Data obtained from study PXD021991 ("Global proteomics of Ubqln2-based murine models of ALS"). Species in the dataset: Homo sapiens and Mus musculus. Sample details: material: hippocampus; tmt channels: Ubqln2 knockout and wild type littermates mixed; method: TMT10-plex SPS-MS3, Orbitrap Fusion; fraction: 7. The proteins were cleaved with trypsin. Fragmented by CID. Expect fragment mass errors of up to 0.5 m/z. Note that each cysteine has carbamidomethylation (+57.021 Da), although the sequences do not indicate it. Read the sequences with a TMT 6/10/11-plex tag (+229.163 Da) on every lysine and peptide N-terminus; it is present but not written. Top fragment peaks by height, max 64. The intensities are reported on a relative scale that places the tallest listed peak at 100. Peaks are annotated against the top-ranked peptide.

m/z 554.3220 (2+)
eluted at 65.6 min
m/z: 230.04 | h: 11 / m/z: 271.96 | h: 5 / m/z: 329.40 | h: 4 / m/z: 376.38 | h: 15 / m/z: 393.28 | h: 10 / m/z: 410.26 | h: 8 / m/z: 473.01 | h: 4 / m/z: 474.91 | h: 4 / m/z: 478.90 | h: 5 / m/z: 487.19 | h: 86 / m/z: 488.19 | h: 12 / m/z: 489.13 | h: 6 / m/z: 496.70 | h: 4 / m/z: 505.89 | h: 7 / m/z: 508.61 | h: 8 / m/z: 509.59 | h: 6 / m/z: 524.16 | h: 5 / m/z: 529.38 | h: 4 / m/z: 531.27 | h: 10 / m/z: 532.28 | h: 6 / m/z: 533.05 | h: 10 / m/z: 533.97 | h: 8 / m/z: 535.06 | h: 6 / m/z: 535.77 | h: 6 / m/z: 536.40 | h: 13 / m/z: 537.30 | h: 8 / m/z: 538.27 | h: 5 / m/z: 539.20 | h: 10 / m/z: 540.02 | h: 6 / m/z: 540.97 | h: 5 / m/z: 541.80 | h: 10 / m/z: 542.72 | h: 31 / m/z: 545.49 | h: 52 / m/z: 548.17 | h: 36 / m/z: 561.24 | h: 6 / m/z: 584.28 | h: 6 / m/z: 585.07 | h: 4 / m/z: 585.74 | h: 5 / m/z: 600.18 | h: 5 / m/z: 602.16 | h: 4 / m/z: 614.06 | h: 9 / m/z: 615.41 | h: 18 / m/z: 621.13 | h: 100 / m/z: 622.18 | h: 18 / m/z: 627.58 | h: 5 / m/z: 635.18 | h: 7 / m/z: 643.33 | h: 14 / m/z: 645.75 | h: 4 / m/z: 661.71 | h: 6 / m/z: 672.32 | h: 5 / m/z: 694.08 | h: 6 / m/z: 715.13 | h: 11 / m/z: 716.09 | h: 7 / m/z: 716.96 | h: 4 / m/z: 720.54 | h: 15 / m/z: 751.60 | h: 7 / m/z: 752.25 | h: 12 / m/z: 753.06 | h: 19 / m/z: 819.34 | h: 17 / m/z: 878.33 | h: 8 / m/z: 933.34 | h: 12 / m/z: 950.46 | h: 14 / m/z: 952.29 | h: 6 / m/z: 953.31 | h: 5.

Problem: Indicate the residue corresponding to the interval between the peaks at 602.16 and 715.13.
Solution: Gap 112.97: leucine or isoleucine (L/I), residue mass 113.08.

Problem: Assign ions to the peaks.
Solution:
mz,ion
487.19,y4
602.16,y5
715.13,y6
393.28,b1
621.13,b3
819.34,b5
933.34,b6
271.96,y2-NH3
584.28,y5-H2O
545.49,precursor-H2O++
622.18,b3 13C
716.09,y6 13C

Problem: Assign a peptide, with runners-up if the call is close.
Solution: YLDVVNR
Confidence in the match: 0.98

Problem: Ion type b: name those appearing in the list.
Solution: b1, b3, b5 and b6.

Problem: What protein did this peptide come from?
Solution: VWFA and cache domain-containing protein 1 (CACHD1, Q5VU97, Homo sapiens), residues 99 to 105; number of other genes with the same peptide: 1.